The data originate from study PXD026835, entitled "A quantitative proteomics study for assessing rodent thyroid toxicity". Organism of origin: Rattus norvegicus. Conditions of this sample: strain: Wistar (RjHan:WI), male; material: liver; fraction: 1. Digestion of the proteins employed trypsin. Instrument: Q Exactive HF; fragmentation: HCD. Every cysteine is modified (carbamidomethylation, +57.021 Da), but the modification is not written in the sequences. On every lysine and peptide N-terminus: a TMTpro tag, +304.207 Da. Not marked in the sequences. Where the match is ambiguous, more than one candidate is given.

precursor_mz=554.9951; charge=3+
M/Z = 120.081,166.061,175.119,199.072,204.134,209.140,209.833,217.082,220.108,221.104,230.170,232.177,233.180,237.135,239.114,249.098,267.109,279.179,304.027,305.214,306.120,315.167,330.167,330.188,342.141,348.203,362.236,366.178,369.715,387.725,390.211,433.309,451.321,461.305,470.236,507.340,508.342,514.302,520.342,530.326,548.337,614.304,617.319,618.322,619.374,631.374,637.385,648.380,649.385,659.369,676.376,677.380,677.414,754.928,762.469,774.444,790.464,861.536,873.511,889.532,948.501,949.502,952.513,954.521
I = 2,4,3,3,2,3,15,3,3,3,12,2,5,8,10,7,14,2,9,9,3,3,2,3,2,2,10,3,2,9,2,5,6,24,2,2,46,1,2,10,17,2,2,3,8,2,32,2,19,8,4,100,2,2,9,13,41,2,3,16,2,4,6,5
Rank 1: GVSEIVHEGK
Chance of being right: 99%
Other possibilities: n/a
Mods: only the fixed ones; Monoisotopic mass: 1661.9598 Da; Precursor error: +2.2 ppm; Explained intensity: 79%; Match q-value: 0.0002; Protein match: Fatty acid-binding protein, liver (Fabp1, P02692); Residues: 37-46; Observed mass: 1661.963 Da; Order taken from the database: none
Peak labels: 199.072 int SE-H2O, 209.140 int VH-CO, 217.082 int SE, 237.135 int VH, 239.114 int HE-CO, 249.098 int HE-H2O, 267.109 int HE, 305.214 tag ion, 330.167 int SEI, 362.236 b1, 366.178 int VHE, 387.725 y4^2+, 433.309 a2, 451.321 y1, 461.305 b2, 508.342 y2, 520.342 a3, 530.326 b3-H2O, 548.337 b3, 619.374 y3-H2O, 637.385 y3, 649.385 a4, 659.369 b4-H2O, 677.380 b4, 762.469 a5, 774.444 y4, 790.464 b5, 861.536 a6, 873.511 y5, 889.532 b6